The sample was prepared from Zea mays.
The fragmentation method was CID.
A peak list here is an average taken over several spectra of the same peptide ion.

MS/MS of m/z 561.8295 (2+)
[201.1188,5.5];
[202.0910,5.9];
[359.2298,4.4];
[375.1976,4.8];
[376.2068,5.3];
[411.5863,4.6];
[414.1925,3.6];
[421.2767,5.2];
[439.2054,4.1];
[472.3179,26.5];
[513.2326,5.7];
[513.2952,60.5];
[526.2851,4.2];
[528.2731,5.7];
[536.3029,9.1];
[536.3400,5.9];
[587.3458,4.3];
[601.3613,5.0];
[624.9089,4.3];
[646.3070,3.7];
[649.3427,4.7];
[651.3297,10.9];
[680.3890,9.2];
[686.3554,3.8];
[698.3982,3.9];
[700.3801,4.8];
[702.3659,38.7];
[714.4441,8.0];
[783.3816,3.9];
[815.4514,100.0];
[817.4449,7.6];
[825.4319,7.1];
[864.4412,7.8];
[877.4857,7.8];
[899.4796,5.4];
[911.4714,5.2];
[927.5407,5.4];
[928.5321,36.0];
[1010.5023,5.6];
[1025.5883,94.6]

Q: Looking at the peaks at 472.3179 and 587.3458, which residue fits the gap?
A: The residue matching the gap of 115.0279 is aspartate (D), residue mass 115.0269.

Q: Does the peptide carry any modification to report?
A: No, none to report.

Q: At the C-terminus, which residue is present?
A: Arginine, R.

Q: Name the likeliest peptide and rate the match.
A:
1) PPILDDILAR: 99%

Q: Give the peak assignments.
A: y7 at 815.4514; y9 at 1025.5883; y9²⁺ at 513.2952; y6 at 702.3659; y8 at 928.5321; y4 at 472.3179; b6 at 651.3297; b5 at 536.3029; b8 at 877.4857; b4 at 421.2767; y3 at 359.2298; y5 at 587.3458

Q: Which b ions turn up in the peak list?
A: b4, b5, b6 and b8.

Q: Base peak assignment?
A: That peak, m/z 815.4514, is y7: the last 7 residues (LDDILAR), charge 1+.

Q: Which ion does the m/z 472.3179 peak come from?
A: At m/z 472.3179: y4, corresponding to the last 4 residues (ILAR), charge 1+.

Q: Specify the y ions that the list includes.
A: y3, y4, y5, y6, y7, y8 and y9.